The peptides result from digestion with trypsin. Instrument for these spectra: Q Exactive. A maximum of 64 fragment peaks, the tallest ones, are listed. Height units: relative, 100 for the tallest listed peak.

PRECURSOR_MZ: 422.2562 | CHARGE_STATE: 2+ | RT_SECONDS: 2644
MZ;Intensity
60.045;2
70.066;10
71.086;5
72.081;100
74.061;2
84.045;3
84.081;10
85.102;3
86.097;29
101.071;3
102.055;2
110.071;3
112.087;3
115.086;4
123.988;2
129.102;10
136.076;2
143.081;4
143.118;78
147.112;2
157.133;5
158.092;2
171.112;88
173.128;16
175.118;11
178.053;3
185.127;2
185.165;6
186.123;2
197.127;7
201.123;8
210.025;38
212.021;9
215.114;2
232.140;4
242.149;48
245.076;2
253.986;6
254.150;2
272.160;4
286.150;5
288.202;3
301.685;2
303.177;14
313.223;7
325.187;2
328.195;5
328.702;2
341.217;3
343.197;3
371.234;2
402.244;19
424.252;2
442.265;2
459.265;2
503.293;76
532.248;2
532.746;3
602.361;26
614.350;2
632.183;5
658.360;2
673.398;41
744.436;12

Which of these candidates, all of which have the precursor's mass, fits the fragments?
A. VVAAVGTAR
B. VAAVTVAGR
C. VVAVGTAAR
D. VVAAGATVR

B (VAAVTVAGR).

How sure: confident
Ion assignments: {"72.081": "V immonium", "74.061": "T immonium", "112.087": "R-NH3 immonium", "115.086": "AA-CO internal", "143.081": "AA internal", "143.118": "a2+", "158.092": "y1-NH3+", "171.112": "b2+", "173.128": "VT-CO internal", "175.118": "y1+", "201.123": "VT internal", "215.114": "y2-NH3+", "232.140": "y2+", "242.149": "b3+", "254.150": "AVT-H2O internal", "272.160": "AVT internal", "286.150": "y3-NH3+", "301.685": "y6++", "303.177": "y3+", "313.223": "a4+", "328.195": "y7-H2O++", "341.217": "b4+", "343.197": "AAVT internal", "402.244": "y4+", "424.252": "b5-H2O+", "442.265": "b5+", "503.293": "y5+", "602.361": "y6+", "673.398": "y7+", "744.436": "y8+"}